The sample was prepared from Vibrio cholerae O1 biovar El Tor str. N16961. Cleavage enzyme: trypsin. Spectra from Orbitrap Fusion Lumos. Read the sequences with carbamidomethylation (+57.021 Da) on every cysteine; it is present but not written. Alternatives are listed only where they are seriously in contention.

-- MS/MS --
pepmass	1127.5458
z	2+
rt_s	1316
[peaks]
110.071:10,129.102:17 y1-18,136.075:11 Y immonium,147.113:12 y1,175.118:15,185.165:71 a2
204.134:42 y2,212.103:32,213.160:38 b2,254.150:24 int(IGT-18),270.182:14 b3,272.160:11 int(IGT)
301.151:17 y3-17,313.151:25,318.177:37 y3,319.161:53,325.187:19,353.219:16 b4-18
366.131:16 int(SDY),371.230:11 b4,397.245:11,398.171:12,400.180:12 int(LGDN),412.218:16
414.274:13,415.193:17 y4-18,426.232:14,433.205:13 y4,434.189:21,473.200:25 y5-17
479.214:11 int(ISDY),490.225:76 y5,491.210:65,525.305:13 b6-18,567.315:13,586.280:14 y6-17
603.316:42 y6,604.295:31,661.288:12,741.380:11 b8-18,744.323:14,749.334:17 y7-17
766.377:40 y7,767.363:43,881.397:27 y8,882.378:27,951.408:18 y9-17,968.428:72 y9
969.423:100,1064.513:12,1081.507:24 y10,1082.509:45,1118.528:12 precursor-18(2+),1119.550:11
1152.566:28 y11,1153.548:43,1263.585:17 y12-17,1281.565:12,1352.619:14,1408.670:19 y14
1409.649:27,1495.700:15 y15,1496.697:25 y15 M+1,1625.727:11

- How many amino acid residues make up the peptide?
  Residues: 23.

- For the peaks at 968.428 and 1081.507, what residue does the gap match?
  The difference is 113.079, which corresponds to leucine or isoleucine (L/I), residue mass 113.084.

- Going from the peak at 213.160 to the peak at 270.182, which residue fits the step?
  The residue matching the gap of 57.022 is glycine (G), residue mass 57.021.

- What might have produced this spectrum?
  - VIGTATSESGAQAISDYLGDNGK: 99%

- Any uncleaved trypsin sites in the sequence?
  No site was missed.